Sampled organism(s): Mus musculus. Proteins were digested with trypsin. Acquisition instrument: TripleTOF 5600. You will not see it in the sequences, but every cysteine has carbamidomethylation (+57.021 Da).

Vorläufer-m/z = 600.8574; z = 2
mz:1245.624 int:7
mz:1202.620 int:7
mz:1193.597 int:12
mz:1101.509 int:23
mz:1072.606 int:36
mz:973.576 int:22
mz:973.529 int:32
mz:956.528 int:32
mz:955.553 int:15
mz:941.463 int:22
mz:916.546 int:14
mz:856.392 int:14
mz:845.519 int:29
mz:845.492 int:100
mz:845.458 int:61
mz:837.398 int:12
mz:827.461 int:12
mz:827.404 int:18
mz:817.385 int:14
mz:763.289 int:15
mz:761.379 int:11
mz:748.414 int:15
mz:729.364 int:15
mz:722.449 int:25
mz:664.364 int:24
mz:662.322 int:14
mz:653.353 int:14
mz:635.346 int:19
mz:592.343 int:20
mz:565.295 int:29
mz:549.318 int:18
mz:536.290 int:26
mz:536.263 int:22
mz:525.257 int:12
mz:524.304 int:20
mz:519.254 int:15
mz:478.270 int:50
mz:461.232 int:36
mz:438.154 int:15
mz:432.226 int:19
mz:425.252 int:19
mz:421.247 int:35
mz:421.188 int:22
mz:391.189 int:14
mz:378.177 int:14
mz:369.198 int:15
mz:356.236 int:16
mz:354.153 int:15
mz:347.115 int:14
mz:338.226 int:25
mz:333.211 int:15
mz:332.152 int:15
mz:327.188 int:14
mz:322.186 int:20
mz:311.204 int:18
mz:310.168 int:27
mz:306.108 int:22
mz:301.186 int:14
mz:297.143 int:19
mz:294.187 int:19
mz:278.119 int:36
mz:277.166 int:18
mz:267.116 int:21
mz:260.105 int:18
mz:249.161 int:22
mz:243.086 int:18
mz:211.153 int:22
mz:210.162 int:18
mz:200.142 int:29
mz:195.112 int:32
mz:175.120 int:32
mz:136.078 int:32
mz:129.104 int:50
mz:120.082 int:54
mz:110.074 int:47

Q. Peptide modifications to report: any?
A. The answer is no.

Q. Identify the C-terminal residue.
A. Arginine, R.

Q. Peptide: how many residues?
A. The peptide is 10 residues long.

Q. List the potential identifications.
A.
  KVQPLVDVFR 99%

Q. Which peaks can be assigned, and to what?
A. 175.120 [y1]; 322.186 [y2]; 536.290 [y4]; 635.346 [y5]; 845.492 [y7]; 973.529 [y8]; 1072.606 [y9]; 356.236 [b3]; 519.254 [y4-17]; 955.553 [y8-18]; 956.528 [y8-17]; 478.270 [y8-18^2]; 210.162 [b2-18]; 592.343 [p-17^2]; 524.304 [internal PLVDV]; 120.082 [F immonium]

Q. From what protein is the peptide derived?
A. Tudor domain-containing protein 7 (Tdrd7, Q8K1H1), residues 992 to 1001.

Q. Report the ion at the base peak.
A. The peak at m/z 845.492 belongs to y7, i.e. the last 7 residues (PLVDVFR), charge 1+.